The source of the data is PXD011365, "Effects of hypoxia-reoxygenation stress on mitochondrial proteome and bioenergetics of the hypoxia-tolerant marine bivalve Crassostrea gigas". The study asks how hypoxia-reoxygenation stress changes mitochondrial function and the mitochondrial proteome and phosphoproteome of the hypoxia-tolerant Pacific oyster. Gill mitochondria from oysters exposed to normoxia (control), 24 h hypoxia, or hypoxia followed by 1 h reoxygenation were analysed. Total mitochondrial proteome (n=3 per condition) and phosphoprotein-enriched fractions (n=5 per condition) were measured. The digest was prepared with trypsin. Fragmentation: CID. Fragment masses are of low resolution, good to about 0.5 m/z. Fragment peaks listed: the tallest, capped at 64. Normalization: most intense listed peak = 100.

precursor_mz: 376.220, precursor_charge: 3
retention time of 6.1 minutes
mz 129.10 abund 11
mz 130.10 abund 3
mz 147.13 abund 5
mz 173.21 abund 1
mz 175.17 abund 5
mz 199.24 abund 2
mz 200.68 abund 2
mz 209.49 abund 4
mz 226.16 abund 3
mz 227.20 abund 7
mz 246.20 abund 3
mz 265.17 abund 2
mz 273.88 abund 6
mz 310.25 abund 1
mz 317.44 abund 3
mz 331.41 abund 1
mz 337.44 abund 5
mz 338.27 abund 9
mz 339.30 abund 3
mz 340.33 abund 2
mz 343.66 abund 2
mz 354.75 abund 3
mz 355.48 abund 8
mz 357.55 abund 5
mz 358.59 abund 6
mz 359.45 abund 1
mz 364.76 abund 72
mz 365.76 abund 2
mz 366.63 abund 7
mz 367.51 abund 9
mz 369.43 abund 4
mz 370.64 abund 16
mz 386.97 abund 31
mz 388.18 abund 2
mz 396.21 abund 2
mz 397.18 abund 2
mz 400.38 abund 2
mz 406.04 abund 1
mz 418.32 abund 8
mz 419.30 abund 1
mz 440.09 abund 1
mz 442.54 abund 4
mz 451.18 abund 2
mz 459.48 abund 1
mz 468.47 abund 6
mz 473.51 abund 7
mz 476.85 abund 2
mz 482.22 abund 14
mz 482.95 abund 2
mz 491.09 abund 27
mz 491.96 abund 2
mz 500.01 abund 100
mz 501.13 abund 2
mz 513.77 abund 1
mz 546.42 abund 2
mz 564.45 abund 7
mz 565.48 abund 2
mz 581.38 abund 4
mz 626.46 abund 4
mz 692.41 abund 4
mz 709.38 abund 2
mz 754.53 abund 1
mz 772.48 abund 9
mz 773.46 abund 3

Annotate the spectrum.
y1 147.13, y2 246.20, y4 418.32, y5 546.42, y5^2+ 273.88, y6^2+ 338.27, y7 772.48, y7^2+ 386.97, y9^2+ 500.01, b2 226.16, b5 581.38, b6^2+ 355.48, y1-H2O 129.10, b6-NH3 692.41, b9-H2O^2+ or b9-NH3^2+ 482.22, b9^2+ or y9-H2O^2+ 491.09, precursor-H2O^3+ 370.64, y4 isotope 419.30, y7 isotope 773.46

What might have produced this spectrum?
KPEPEKTAVK
Estimated confidence: very high, 99%

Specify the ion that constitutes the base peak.
At m/z 500.01 the ion is y9^2+, which denotes the last 9 residues (PEPEKTAVK), charge 2+.

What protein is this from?
MICOS complex subunit MIC60 (A0A8W8IMY3), residues 114 to 123; it is shared, with other genes numbering 3.

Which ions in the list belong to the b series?
b2, b5 and b6.

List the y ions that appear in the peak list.
y1, y2, y4, y5, y6, y7 and y9.